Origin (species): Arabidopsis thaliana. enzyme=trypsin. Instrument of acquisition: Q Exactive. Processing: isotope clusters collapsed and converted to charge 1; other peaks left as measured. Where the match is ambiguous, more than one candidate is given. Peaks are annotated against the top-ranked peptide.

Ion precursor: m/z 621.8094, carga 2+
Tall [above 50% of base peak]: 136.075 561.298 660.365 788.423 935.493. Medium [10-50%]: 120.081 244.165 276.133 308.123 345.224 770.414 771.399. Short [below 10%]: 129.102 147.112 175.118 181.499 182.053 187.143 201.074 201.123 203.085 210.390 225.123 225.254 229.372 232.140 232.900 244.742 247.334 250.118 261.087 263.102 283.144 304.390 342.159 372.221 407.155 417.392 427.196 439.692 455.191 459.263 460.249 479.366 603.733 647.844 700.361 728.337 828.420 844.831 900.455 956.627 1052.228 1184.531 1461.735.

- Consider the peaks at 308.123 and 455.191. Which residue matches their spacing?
  A difference of 147.068 is observed; it matches phenylalanine (F), residue mass 147.068.

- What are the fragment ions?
  120.081 = immonium F, 136.075 = immonium Y, 175.118 = y1+, 201.123 = internal-VT, 232.140 = y2+, 276.133 = internal-FQ, 308.123 = b3+, 345.224 = y3+, 427.196 = a4+, 455.191 = b4+, 460.249 = y4+, 561.298 = y5+, 660.365 = y6+, 770.414 = y7-H2O+, 771.399 = y7-NH3+, 788.423 = y7+, 935.493 = y8+

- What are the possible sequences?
  1) SGYFQVTDLGR (prob. 0.99)

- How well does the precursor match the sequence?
  The calculated m/z is 621.8093, so the error is +0.2 ppm.

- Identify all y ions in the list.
  y1, y2, y3, y4, y5, y6, y7 and y8.

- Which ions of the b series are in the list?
  b3 and b4.